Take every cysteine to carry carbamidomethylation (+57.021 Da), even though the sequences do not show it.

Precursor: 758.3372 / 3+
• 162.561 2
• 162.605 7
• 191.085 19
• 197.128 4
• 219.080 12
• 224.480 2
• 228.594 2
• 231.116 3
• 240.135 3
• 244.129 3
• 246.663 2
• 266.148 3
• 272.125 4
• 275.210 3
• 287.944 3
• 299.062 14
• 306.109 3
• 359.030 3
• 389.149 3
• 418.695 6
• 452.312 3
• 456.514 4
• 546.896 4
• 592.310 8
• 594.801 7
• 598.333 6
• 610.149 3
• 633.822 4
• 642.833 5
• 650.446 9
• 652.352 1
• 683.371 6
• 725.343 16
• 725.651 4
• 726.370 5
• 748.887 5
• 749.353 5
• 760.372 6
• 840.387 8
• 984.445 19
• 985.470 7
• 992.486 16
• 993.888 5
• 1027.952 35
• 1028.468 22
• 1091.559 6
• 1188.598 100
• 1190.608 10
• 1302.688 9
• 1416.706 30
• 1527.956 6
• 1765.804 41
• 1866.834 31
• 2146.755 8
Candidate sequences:
#1 SMSTTSCGCLPVSGSYHGEKK [strong]
Chemical formula: C92H149N27O34S3; Precursor error: -1.1 ppm; Bonds covered: 9 of 20; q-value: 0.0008; Specificity: one end was not made by the enzyme
Fragment assignments:
• 162.561 2 unknown
• 162.605 7 unknown
• 191.085 19 a2
• 197.128 4 PV internal
• 219.080 12 b2
• 224.480 2 unknown
• 228.594 2 unknown
• 231.116 3 unknown
• 240.135 3 unknown
• 244.129 3 VSG internal
• 246.663 2 unknown
• 266.148 3 unknown
• 272.125 4 unknown
• 275.210 3 y2
• 287.944 3 unknown
• 299.062 14 unknown
• 306.109 3 b3
• 359.030 3 unknown
• 389.149 3 b4-18
• 418.695 6 unknown
• 452.312 3 unknown
• 456.514 4 unknown
• 546.896 4 unknown
• 592.310 8 unknown
• 594.801 7 y11^2
• 598.333 6 y5
• 610.149 3 unknown
• 633.822 4 unknown
• 642.833 5 y12-17^2
• 650.446 9 unknown
• 652.352 1 unknown
• 683.371 6 unknown
• 725.343 16 unknown
• 725.651 4 unknown
• 726.370 5 unknown
• 748.887 5 unknown
• 749.353 5 unknown
• 760.372 6 unknown
• 840.387 8 unknown
• 984.445 19 y18^2
• 985.470 7 unknown
• 992.486 16 y9
• 993.888 5 unknown
• 1027.952 35 y19^2
• 1028.468 22 unknown
• 1091.559 6 y10
• 1188.598 100 y11
• 1190.608 10 unknown
• 1302.688 9 unknown
• 1416.706 30 unknown
• 1527.956 6 unknown
• 1765.804 41 y16
• 1866.834 31 y17
• 2146.755 8 unknown

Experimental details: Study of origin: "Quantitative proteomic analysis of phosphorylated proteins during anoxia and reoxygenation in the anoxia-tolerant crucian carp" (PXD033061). Material from Carassius carassius was analysed. Experimental condition: material: brain; extract: phosphopeptides (TiO2 enrichment). The enzyme used for digestion was trypsin. Mass spectrometer: Q Exactive.